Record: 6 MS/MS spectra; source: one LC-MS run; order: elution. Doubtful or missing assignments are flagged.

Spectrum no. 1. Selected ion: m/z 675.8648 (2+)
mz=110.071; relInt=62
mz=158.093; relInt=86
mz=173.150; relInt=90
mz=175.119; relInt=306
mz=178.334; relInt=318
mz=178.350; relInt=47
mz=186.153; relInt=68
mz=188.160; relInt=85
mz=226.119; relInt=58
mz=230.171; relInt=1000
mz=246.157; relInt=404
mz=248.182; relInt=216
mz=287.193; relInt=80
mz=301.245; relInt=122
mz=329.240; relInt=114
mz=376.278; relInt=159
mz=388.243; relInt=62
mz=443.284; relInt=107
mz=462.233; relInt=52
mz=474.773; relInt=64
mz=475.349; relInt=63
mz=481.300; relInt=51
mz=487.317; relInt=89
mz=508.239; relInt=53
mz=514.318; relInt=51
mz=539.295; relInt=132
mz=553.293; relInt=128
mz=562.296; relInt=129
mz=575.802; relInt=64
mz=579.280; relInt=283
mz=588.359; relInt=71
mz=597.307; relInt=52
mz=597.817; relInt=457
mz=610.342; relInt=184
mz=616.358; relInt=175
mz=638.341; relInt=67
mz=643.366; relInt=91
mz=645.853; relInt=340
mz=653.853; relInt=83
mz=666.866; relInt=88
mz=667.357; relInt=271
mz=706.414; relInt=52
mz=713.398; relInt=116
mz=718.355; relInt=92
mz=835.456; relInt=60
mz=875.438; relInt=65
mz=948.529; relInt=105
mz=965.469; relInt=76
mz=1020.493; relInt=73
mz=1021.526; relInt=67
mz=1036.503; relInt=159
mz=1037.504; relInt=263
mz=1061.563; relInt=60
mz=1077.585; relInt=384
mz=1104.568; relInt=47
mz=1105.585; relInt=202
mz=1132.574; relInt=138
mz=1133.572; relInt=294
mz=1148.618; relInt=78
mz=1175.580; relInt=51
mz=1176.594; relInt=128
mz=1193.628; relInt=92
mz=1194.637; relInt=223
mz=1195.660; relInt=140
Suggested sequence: (tmt)-GTVEPQLEAR with a sodium ion in place of a proton (+21.982 Da); the site is not settled, 90%
Neutral mass: 1349.715 Da
Explained peaks:
mz=110.071; relInt=62; annotation=none
mz=158.093; relInt=86; annotation=y1-NH3
mz=173.150; relInt=90; annotation=none
mz=175.119; relInt=306; annotation=y1
mz=178.334; relInt=318; annotation=none
mz=178.350; relInt=47; annotation=none
mz=186.153; relInt=68; annotation=none
mz=188.160; relInt=85; annotation=none
mz=226.119; relInt=58; annotation=none
mz=230.171; relInt=1000; annotation=whole tag
mz=246.157; relInt=404; annotation=y2
mz=248.182; relInt=216; annotation=none
mz=287.193; relInt=80; annotation=b1
mz=301.245; relInt=122; annotation=none
mz=329.240; relInt=114; annotation=none
mz=376.278; relInt=159; annotation=none
mz=388.243; relInt=62; annotation=b2
mz=443.284; relInt=107; annotation=none
mz=462.233; relInt=52; annotation=none
mz=474.773; relInt=64; annotation=none
mz=475.349; relInt=63; annotation=none
mz=481.300; relInt=51; annotation=none
mz=487.317; relInt=89; annotation=b3
mz=508.239; relInt=53; annotation=none
mz=514.318; relInt=51; annotation=none
mz=539.295; relInt=132; annotation=none
mz=553.293; relInt=128; annotation=none
mz=562.296; relInt=129; annotation=none
mz=575.802; relInt=64; annotation=none
mz=579.280; relInt=283; annotation=none
mz=588.359; relInt=71; annotation=none
mz=597.307; relInt=52; annotation=none
mz=597.817; relInt=457; annotation=none
mz=610.342; relInt=184; annotation=a4
mz=616.358; relInt=175; annotation=none
mz=638.341; relInt=67; annotation=b4
mz=643.366; relInt=91; annotation=none
mz=645.853; relInt=340; annotation=none
mz=653.853; relInt=83; annotation=none
mz=666.866; relInt=88; annotation=precursor-H2O++
mz=667.357; relInt=271; annotation=precursor-NH3++
mz=706.414; relInt=52; annotation=none
mz=713.398; relInt=116; annotation=y6
mz=718.355; relInt=92; annotation=none
mz=835.456; relInt=60; annotation=none
mz=875.438; relInt=65; annotation=none
mz=948.529; relInt=105; annotation=none
mz=965.469; relInt=76; annotation=none
mz=1020.493; relInt=73; annotation=none
mz=1021.526; relInt=67; annotation=none
mz=1036.503; relInt=159; annotation=none
mz=1037.504; relInt=263; annotation=none
mz=1061.563; relInt=60; annotation=none
mz=1077.585; relInt=384; annotation=a8
mz=1104.568; relInt=47; annotation=none
mz=1105.585; relInt=202; annotation=b8
mz=1132.574; relInt=138; annotation=none
mz=1133.572; relInt=294; annotation=none
mz=1148.618; relInt=78; annotation=a9
mz=1175.580; relInt=51; annotation=none
mz=1176.594; relInt=128; annotation=b9
mz=1193.628; relInt=92; annotation=none
mz=1194.637; relInt=223; annotation=none
mz=1195.660; relInt=140; annotation=none

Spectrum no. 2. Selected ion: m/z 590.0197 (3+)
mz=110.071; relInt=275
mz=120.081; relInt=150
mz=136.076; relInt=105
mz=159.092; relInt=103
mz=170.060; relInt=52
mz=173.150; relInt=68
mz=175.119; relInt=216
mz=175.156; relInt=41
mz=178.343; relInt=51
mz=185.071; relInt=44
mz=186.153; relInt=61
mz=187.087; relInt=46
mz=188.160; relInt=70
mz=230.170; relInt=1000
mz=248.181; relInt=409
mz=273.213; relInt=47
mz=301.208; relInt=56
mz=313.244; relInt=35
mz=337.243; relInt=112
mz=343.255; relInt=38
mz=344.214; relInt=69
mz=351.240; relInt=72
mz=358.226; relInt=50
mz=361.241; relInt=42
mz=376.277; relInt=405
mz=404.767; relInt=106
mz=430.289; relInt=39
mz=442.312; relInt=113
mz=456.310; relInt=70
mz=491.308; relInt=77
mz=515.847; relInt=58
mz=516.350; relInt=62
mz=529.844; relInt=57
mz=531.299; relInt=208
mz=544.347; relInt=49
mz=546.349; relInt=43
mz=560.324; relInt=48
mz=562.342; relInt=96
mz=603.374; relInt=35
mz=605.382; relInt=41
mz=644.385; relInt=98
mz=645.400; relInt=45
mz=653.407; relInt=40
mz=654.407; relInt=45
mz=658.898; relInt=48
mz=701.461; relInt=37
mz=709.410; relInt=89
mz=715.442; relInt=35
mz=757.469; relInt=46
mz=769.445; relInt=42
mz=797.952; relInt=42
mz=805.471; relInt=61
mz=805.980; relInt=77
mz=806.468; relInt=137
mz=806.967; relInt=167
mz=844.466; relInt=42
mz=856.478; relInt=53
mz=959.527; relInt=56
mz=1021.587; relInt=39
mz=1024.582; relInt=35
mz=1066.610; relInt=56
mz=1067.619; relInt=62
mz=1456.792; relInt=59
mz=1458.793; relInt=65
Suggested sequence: (tmt)-ATEILSDK(tmt)IYR selected as M+1, 99%
Neutral mass: 1767.037 Da (M+1 peak)
Residues whose order the peaks leave open: T2-E3, S6-D7
Explained peaks:
mz=110.071; relInt=275; annotation=none
mz=120.081; relInt=150; annotation=none
mz=136.076; relInt=105; annotation=imm Y
mz=159.092; relInt=103; annotation=none
mz=170.060; relInt=52; annotation=none
mz=173.150; relInt=68; annotation=none
mz=175.119; relInt=216; annotation=y1
mz=175.156; relInt=41; annotation=none
mz=178.343; relInt=51; annotation=none
mz=185.071; relInt=44; annotation=none
mz=186.153; relInt=61; annotation=none
mz=187.087; relInt=46; annotation=none
mz=188.160; relInt=70; annotation=none
mz=230.170; relInt=1000; annotation=whole tag
mz=248.181; relInt=409; annotation=none
mz=273.213; relInt=47; annotation=a1
mz=301.208; relInt=56; annotation=b1
mz=313.244; relInt=35; annotation=none
mz=337.243; relInt=112; annotation=none
mz=343.255; relInt=38; annotation=none
mz=344.214; relInt=69; annotation=none
mz=351.240; relInt=72; annotation=none
mz=358.226; relInt=50; annotation=none
mz=361.241; relInt=42; annotation=none
mz=376.277; relInt=405; annotation=none
mz=404.767; relInt=106; annotation=y4++
mz=430.289; relInt=39; annotation=none
mz=442.312; relInt=113; annotation=none
mz=456.310; relInt=70; annotation=none
mz=491.308; relInt=77; annotation=none
mz=515.847; relInt=58; annotation=none
mz=516.350; relInt=62; annotation=none
mz=529.844; relInt=57; annotation=none
mz=531.299; relInt=208; annotation=b3
mz=544.347; relInt=49; annotation=none
mz=546.349; relInt=43; annotation=none
mz=560.324; relInt=48; annotation=none
mz=562.342; relInt=96; annotation=y7++
mz=603.374; relInt=35; annotation=none
mz=605.382; relInt=41; annotation=none
mz=644.385; relInt=98; annotation=b4
mz=645.400; relInt=45; annotation=none
mz=653.407; relInt=40; annotation=none
mz=654.407; relInt=45; annotation=none
mz=658.898; relInt=48; annotation=b8++
mz=701.461; relInt=37; annotation=none
mz=709.410; relInt=89; annotation=none
mz=715.442; relInt=35; annotation=b9++
mz=757.469; relInt=46; annotation=b5
mz=769.445; relInt=42; annotation=none
mz=797.952; relInt=42; annotation=none
mz=805.471; relInt=61; annotation=none
mz=805.980; relInt=77; annotation=none
mz=806.468; relInt=137; annotation=none
mz=806.967; relInt=167; annotation=none
mz=844.466; relInt=42; annotation=none
mz=856.478; relInt=53; annotation=none
mz=959.527; relInt=56; annotation=b7
mz=1021.587; relInt=39; annotation=none
mz=1024.582; relInt=35; annotation=none
mz=1066.610; relInt=56; annotation=none
mz=1067.619; relInt=62; annotation=none
mz=1456.792; relInt=59; annotation=none
mz=1458.793; relInt=65; annotation=none

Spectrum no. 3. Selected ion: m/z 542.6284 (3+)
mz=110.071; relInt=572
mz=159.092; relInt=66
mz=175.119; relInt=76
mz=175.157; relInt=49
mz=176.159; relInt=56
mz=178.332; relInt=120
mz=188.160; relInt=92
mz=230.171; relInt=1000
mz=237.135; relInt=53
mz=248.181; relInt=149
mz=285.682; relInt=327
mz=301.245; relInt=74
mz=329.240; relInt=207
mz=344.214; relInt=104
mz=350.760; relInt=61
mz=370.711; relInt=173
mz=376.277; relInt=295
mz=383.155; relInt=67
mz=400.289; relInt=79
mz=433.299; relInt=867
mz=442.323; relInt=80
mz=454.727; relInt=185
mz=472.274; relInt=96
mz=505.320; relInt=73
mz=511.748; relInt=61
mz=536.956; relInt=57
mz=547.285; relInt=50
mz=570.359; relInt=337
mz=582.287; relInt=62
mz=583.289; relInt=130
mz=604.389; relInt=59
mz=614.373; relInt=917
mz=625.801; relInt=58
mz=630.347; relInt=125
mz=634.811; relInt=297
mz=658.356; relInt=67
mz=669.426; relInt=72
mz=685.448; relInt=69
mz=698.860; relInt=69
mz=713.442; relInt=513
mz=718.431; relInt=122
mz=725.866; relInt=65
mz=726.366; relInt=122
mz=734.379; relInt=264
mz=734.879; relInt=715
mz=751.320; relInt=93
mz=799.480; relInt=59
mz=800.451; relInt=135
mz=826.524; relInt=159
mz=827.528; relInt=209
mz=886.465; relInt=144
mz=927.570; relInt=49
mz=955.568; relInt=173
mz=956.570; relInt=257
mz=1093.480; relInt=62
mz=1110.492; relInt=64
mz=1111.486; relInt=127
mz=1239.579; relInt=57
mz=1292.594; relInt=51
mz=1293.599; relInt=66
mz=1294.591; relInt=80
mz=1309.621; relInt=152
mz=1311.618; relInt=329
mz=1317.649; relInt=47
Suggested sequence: (tmt)-NQWIDNVEK(tmt) plus a sodium ion in place of a proton (+21.982 Da), site not determined, 40%
Neutral mass: 1624.863 Da
Explained peaks:
mz=110.071; relInt=572; annotation=none
mz=159.092; relInt=66; annotation=imm W
mz=175.119; relInt=76; annotation=none
mz=175.157; relInt=49; annotation=none
mz=176.159; relInt=56; annotation=none
mz=178.332; relInt=120; annotation=none
mz=188.160; relInt=92; annotation=none
mz=230.171; relInt=1000; annotation=whole tag
mz=237.135; relInt=53; annotation=none
mz=248.181; relInt=149; annotation=none
mz=285.682; relInt=327; annotation=none
mz=301.245; relInt=74; annotation=none
mz=329.240; relInt=207; annotation=none
mz=344.214; relInt=104; annotation=b1
mz=350.760; relInt=61; annotation=none
mz=370.711; relInt=173; annotation=none
mz=376.277; relInt=295; annotation=y1
mz=383.155; relInt=67; annotation=none
mz=400.289; relInt=79; annotation=none
mz=433.299; relInt=867; annotation=none
mz=442.323; relInt=80; annotation=none
mz=454.727; relInt=185; annotation=none
mz=472.274; relInt=96; annotation=b2
mz=505.320; relInt=73; annotation=y2
mz=511.748; relInt=61; annotation=none
mz=536.956; relInt=57; annotation=precursor-NH3+++
mz=547.285; relInt=50; annotation=none
mz=570.359; relInt=337; annotation=none
mz=582.287; relInt=62; annotation=none
mz=583.289; relInt=130; annotation=none
mz=604.389; relInt=59; annotation=y3
mz=614.373; relInt=917; annotation=none
mz=625.801; relInt=58; annotation=none
mz=630.347; relInt=125; annotation=none
mz=634.811; relInt=297; annotation=none
mz=658.356; relInt=67; annotation=b3
mz=669.426; relInt=72; annotation=none
mz=685.448; relInt=69; annotation=none
mz=698.860; relInt=69; annotation=none
mz=713.442; relInt=513; annotation=none
mz=718.431; relInt=122; annotation=y4
mz=725.866; relInt=65; annotation=none
mz=726.366; relInt=122; annotation=none
mz=734.379; relInt=264; annotation=none
mz=734.879; relInt=715; annotation=none
mz=751.320; relInt=93; annotation=none
mz=799.480; relInt=59; annotation=none
mz=800.451; relInt=135; annotation=none
mz=826.524; relInt=159; annotation=none
mz=827.528; relInt=209; annotation=none
mz=886.465; relInt=144; annotation=none
mz=927.570; relInt=49; annotation=none
mz=955.568; relInt=173; annotation=none
mz=956.570; relInt=257; annotation=none
mz=1093.480; relInt=62; annotation=none
mz=1110.492; relInt=64; annotation=none
mz=1111.486; relInt=127; annotation=none
mz=1239.579; relInt=57; annotation=none
mz=1292.594; relInt=51; annotation=none
mz=1293.599; relInt=66; annotation=none
mz=1294.591; relInt=80; annotation=none
mz=1309.621; relInt=152; annotation=none
mz=1311.618; relInt=329; annotation=none
mz=1317.649; relInt=47; annotation=none

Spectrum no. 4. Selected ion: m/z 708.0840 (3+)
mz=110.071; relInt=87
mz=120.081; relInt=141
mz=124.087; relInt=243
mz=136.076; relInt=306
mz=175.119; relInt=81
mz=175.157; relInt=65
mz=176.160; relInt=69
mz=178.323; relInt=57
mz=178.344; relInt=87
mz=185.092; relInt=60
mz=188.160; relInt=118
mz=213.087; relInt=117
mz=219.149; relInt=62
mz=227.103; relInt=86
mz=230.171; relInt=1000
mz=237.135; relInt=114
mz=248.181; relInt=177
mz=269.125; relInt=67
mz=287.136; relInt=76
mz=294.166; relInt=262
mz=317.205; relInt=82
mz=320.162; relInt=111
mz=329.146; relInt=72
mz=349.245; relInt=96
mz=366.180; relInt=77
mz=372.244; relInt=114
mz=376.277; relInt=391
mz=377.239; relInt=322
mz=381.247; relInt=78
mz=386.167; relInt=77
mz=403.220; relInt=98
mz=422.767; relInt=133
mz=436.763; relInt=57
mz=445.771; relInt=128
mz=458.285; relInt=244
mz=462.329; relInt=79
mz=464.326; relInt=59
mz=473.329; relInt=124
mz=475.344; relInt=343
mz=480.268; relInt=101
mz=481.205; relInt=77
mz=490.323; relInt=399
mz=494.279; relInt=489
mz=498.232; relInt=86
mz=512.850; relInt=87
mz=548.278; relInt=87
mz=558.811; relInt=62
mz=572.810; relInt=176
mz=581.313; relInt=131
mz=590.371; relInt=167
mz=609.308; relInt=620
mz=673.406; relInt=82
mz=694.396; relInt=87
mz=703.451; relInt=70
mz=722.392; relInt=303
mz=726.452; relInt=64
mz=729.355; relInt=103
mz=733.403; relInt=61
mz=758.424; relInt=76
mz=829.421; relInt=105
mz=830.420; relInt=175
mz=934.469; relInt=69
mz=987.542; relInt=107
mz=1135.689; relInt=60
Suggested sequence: (tmt)-FIPREN(deam)GVYLIDVK(tmt), 99%
Error: +2.9 ppm
Neutral mass: 2121.230 Da
Residues whose order the peaks leave open: P3-R4, G7-L10
Explained peaks:
mz=110.071; relInt=87; annotation=none
mz=120.081; relInt=141; annotation=imm F
mz=124.087; relInt=243; annotation=none
mz=136.076; relInt=306; annotation=imm Y
mz=175.119; relInt=81; annotation=none
mz=175.157; relInt=65; annotation=none
mz=176.160; relInt=69; annotation=none
mz=178.323; relInt=57; annotation=none
mz=178.344; relInt=87; annotation=none
mz=185.092; relInt=60; annotation=none
mz=188.160; relInt=118; annotation=none
mz=213.087; relInt=117; annotation=none
mz=219.149; relInt=62; annotation=none
mz=227.103; relInt=86; annotation=none
mz=230.171; relInt=1000; annotation=whole tag
mz=237.135; relInt=114; annotation=none
mz=248.181; relInt=177; annotation=none
mz=269.125; relInt=67; annotation=none
mz=287.136; relInt=76; annotation=none
mz=294.166; relInt=262; annotation=none
mz=317.205; relInt=82; annotation=none
mz=320.162; relInt=111; annotation=int(GVY)
mz=329.146; relInt=72; annotation=none
mz=349.245; relInt=96; annotation=a1
mz=366.180; relInt=77; annotation=none
mz=372.244; relInt=114; annotation=b4++
mz=376.277; relInt=391; annotation=y1
mz=377.239; relInt=322; annotation=b1
mz=381.247; relInt=78; annotation=none
mz=386.167; relInt=77; annotation=none
mz=403.220; relInt=98; annotation=none
mz=422.767; relInt=133; annotation=none
mz=436.763; relInt=57; annotation=b5++
mz=445.771; relInt=128; annotation=none
mz=458.285; relInt=244; annotation=none
mz=462.329; relInt=79; annotation=a2
mz=464.326; relInt=59; annotation=none
mz=473.329; relInt=124; annotation=none
mz=475.344; relInt=343; annotation=y2
mz=480.268; relInt=101; annotation=none
mz=481.205; relInt=77; annotation=none
mz=490.323; relInt=399; annotation=b2
mz=494.279; relInt=489; annotation=b6++
mz=498.232; relInt=86; annotation=int(PREN(deam))
mz=512.850; relInt=87; annotation=none
mz=548.278; relInt=87; annotation=none
mz=558.811; relInt=62; annotation=none
mz=572.810; relInt=176; annotation=none
mz=581.313; relInt=131; annotation=none
mz=590.371; relInt=167; annotation=y3
mz=609.308; relInt=620; annotation=none
mz=673.406; relInt=82; annotation=none
mz=694.396; relInt=87; annotation=none
mz=703.451; relInt=70; annotation=y4
mz=722.392; relInt=303; annotation=none
mz=726.452; relInt=64; annotation=b4-NH3
mz=729.355; relInt=103; annotation=none
mz=733.403; relInt=61; annotation=none
mz=758.424; relInt=76; annotation=b11-NH3++
mz=829.421; relInt=105; annotation=none
mz=830.420; relInt=175; annotation=none
mz=934.469; relInt=69; annotation=none
mz=987.542; relInt=107; annotation=b6
mz=1135.689; relInt=60; annotation=y8

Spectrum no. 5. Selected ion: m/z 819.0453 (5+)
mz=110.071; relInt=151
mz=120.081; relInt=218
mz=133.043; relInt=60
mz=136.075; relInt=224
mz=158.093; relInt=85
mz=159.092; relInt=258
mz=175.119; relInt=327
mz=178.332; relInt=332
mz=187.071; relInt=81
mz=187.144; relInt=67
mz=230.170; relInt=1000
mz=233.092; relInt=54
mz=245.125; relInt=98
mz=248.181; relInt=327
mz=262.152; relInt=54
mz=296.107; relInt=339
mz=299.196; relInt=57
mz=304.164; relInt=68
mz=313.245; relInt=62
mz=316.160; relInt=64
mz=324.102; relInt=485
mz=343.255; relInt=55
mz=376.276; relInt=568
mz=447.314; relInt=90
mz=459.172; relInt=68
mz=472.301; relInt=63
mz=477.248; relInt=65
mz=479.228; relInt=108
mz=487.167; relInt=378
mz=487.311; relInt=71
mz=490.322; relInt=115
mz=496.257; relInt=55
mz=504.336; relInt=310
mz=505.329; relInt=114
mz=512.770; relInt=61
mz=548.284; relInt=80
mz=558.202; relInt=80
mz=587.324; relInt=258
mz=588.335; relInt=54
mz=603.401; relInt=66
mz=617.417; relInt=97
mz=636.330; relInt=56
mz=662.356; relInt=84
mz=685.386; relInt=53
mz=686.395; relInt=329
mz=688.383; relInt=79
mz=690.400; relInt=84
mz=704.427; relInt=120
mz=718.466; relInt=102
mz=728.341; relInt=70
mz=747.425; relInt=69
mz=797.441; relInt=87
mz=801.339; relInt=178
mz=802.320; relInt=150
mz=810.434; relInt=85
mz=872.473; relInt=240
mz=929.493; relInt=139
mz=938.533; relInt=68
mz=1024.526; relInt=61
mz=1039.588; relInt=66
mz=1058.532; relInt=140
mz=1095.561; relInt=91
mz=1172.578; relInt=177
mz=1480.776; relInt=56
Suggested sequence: (tmt)-IEDVWGENVALTWTPPK(tmt)DDGNAAITGYTIQK(tmt) selected as M+1, 85%
Neutral mass: 4090.190 Da (M+1 peak)
Residues whose order the peaks leave open: V9-I24, T25-Y27
Explained peaks:
mz=110.071; relInt=151; annotation=none
mz=120.081; relInt=218; annotation=none
mz=133.043; relInt=60; annotation=none
mz=136.075; relInt=224; annotation=imm Y
mz=158.093; relInt=85; annotation=none
mz=159.092; relInt=258; annotation=imm W
mz=175.119; relInt=327; annotation=none
mz=178.332; relInt=332; annotation=none
mz=187.071; relInt=81; annotation=none
mz=187.144; relInt=67; annotation=none
mz=230.170; relInt=1000; annotation=whole tag
mz=233.092; relInt=54; annotation=none
mz=245.125; relInt=98; annotation=none
mz=248.181; relInt=327; annotation=none
mz=262.152; relInt=54; annotation=none
mz=296.107; relInt=339; annotation=none
mz=299.196; relInt=57; annotation=none
mz=304.164; relInt=68; annotation=none
mz=313.245; relInt=62; annotation=none
mz=316.160; relInt=64; annotation=none
mz=324.102; relInt=485; annotation=none
mz=343.255; relInt=55; annotation=b1
mz=376.276; relInt=568; annotation=y1
mz=447.314; relInt=90; annotation=none
mz=459.172; relInt=68; annotation=none
mz=472.301; relInt=63; annotation=b2
mz=477.248; relInt=65; annotation=none
mz=479.228; relInt=108; annotation=none
mz=487.167; relInt=378; annotation=none
mz=487.311; relInt=71; annotation=y2-NH3
mz=490.322; relInt=115; annotation=none
mz=496.257; relInt=55; annotation=none
mz=504.336; relInt=310; annotation=y2
mz=505.329; relInt=114; annotation=none
mz=512.770; relInt=61; annotation=none
mz=548.284; relInt=80; annotation=none
mz=558.202; relInt=80; annotation=none
mz=587.324; relInt=258; annotation=b3
mz=588.335; relInt=54; annotation=none
mz=603.401; relInt=66; annotation=none
mz=617.417; relInt=97; annotation=y3
mz=636.330; relInt=56; annotation=none
mz=662.356; relInt=84; annotation=none
mz=685.386; relInt=53; annotation=none
mz=686.395; relInt=329; annotation=b4
mz=688.383; relInt=79; annotation=none
mz=690.400; relInt=84; annotation=none
mz=704.427; relInt=120; annotation=none
mz=718.466; relInt=102; annotation=y4
mz=728.341; relInt=70; annotation=none
mz=747.425; relInt=69; annotation=none
mz=797.441; relInt=87; annotation=none
mz=801.339; relInt=178; annotation=none
mz=802.320; relInt=150; annotation=none
mz=810.434; relInt=85; annotation=none
mz=872.473; relInt=240; annotation=b5
mz=929.493; relInt=139; annotation=b6
mz=938.533; relInt=68; annotation=none
mz=1024.526; relInt=61; annotation=none
mz=1039.588; relInt=66; annotation=y7
mz=1058.532; relInt=140; annotation=b7
mz=1095.561; relInt=91; annotation=none
mz=1172.578; relInt=177; annotation=b8
mz=1480.776; relInt=56; annotation=none

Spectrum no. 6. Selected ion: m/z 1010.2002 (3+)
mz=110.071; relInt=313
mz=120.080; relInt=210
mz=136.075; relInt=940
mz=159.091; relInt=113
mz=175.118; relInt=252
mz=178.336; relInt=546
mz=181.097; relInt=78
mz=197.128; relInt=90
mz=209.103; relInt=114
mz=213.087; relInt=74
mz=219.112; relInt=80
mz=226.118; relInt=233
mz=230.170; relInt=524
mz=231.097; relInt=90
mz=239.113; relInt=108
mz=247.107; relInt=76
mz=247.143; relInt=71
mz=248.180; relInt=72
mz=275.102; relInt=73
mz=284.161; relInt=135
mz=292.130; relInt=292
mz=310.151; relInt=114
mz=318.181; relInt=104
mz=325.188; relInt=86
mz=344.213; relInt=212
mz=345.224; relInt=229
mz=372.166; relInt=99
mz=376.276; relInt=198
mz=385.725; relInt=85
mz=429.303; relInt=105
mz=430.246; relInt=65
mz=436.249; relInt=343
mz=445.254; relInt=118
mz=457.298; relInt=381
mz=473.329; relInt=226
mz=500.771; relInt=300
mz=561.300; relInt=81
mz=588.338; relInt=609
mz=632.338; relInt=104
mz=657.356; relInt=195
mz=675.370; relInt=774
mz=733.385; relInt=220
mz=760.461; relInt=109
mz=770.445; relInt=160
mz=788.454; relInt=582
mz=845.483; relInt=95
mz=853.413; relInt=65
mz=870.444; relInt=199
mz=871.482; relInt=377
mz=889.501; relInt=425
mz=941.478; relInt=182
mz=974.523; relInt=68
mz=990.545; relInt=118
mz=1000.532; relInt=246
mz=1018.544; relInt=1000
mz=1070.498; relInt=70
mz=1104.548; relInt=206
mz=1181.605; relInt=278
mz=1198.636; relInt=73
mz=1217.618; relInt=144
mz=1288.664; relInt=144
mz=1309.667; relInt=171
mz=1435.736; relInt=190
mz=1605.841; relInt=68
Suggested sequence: (tmt)-NLMSLTEYQIAVFAIYAHTASEGLR selected as M+1, 99%
Neutral mass: 3027.579 Da (M+1 peak)
Residues whose order the peaks leave open: A11-V12, S21-E22, G23-L24
Explained peaks:
mz=110.071; relInt=313; annotation=imm H
mz=120.080; relInt=210; annotation=imm F
mz=136.075; relInt=940; annotation=imm Y
mz=159.091; relInt=113; annotation=none
mz=175.118; relInt=252; annotation=y1
mz=178.336; relInt=546; annotation=none
mz=181.097; relInt=78; annotation=none
mz=197.128; relInt=90; annotation=none
mz=209.103; relInt=114; annotation=int(AH)
mz=213.087; relInt=74; annotation=int(TE-H2O)
mz=219.112; relInt=80; annotation=int(FA)
mz=226.118; relInt=233; annotation=none
mz=230.170; relInt=524; annotation=whole tag
mz=231.097; relInt=90; annotation=int(TE)
mz=239.113; relInt=108; annotation=int(HT)
mz=247.107; relInt=76; annotation=none
mz=247.143; relInt=71; annotation=int(VF)
mz=248.180; relInt=72; annotation=none
mz=275.102; relInt=73; annotation=none
mz=284.161; relInt=135; annotation=none
mz=292.130; relInt=292; annotation=int(YQ)
mz=310.151; relInt=114; annotation=int(AHT)
mz=318.181; relInt=104; annotation=int(AVF)
mz=325.188; relInt=86; annotation=none
mz=344.213; relInt=212; annotation=b1
mz=345.224; relInt=229; annotation=y3
mz=372.166; relInt=99; annotation=int(YAH)
mz=376.276; relInt=198; annotation=none
mz=385.725; relInt=85; annotation=none
mz=429.303; relInt=105; annotation=a2
mz=430.246; relInt=65; annotation=none
mz=436.249; relInt=343; annotation=none
mz=445.254; relInt=118; annotation=none
mz=457.298; relInt=381; annotation=b2
mz=473.329; relInt=226; annotation=none
mz=500.771; relInt=300; annotation=none
mz=561.300; relInt=81; annotation=y5
mz=588.338; relInt=609; annotation=b3
mz=632.338; relInt=104; annotation=y6
mz=657.356; relInt=195; annotation=b4-H2O
mz=675.370; relInt=774; annotation=b4
mz=733.385; relInt=220; annotation=y7
mz=760.461; relInt=109; annotation=a5
mz=770.445; relInt=160; annotation=b5-H2O
mz=788.454; relInt=582; annotation=b5
mz=845.483; relInt=95; annotation=none
mz=853.413; relInt=65; annotation=y8-NH3
mz=870.444; relInt=199; annotation=y8
mz=871.482; relInt=377; annotation=none
mz=889.501; relInt=425; annotation=b6
mz=941.478; relInt=182; annotation=y9
mz=974.523; relInt=68; annotation=none
mz=990.545; relInt=118; annotation=a7
mz=1000.532; relInt=246; annotation=b7-H2O
mz=1018.544; relInt=1000; annotation=b7
mz=1070.498; relInt=70; annotation=none
mz=1104.548; relInt=206; annotation=y10
mz=1181.605; relInt=278; annotation=b8
mz=1198.636; relInt=73; annotation=b19++
mz=1217.618; relInt=144; annotation=y11
mz=1288.664; relInt=144; annotation=y12
mz=1309.667; relInt=171; annotation=b9
mz=1435.736; relInt=190; annotation=y13
mz=1605.841; relInt=68; annotation=y15

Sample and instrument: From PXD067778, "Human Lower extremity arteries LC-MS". Taxonomy: Homo sapiens. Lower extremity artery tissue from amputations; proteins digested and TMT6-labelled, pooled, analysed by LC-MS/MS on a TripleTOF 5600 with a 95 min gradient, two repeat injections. Sample details: material: lower extremity artery. Proteins were subjected to digestion with trypsin. Note that the data were acquired on TripleTOF 5600 with HCD fragmentation.